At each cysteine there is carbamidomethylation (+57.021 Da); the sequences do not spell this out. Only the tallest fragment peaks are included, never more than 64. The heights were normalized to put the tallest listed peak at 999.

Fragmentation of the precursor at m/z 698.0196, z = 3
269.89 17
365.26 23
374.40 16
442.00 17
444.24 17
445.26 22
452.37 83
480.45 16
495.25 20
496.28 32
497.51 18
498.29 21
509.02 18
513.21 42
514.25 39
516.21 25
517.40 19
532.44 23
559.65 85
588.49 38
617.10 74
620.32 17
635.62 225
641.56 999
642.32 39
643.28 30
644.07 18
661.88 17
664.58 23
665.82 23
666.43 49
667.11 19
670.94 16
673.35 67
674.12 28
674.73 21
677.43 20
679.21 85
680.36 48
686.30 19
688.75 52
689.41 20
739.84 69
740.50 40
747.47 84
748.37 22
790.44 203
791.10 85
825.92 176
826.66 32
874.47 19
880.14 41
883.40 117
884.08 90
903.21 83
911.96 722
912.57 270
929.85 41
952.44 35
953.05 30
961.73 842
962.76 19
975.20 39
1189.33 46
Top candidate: AVVGDATM[+15.9949]VDTLRPAVDAM[+15.9949]K - 99%
Monoisotopic mass: 2091.0340 Da | Precursor error: +1.4 ppm | Backbone bonds with an ion: 10 of 19 | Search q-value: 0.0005 | Measured neutral mass: 2091.037 Da | Order not fixed by the main ion series: A1-V2, V9-D10, T11-L12, P14-K20
Fragment ions:
  747.47 y7
  903.21 y8
  452.37 y8²⁺
  559.65 y10²⁺
  666.43 y12²⁺
  739.84 y13²⁺
  790.44 y14²⁺
  825.92 y15²⁺
  883.40 y16²⁺
  911.96 y17²⁺
  961.73 y18²⁺
  641.56 y18³⁺
  513.21 b6
  975.20 b10
  1189.33 b12
  673.35 b13²⁺
  635.62 y18-H2O³⁺ or y18-NH3³⁺
  748.37 y7 iso1

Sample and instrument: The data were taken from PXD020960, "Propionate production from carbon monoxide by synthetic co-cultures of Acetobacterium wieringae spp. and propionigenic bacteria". Organisms in this study: Acetobacterium wieringae and Anaerotignum neopropionicum DSM 3847. The study asks how a synthetic co-culture of the carboxydotrophic acetogen Acetobacterium wieringae strain JM and the propionigenic Anaerotignum neopropionicum converts carbon monoxide into propionate. Co-cultures grown on CO with acetate were sampled for proteomics at the acetogenic phase (day 4) and at later propionigenic phases (days 11 and 15); gel lanes were cut into slices and measured separately. Recorded for this sample: strain: Acetobacterium wieringae strain JM + Anaerotignum neopropionicum DSM 3847; material: cell pellet; treatment: carbon monoxide with 20 mM acetate; medium: basal medium with 1 mM formate, 0.1 g/L yeast extract, 20 mM acetate, CO/N2/CO2 (50:30:20) headspace; time: day 15; extract: SDS lysate, in-gel trypsin digest; fraction: gel slice 3. The proteins underwent trypsin digestion. Spectra were acquired by CID fragmentation; the instrument was LTQ Orbitrap. Fragment tolerance: 0.5 m/z.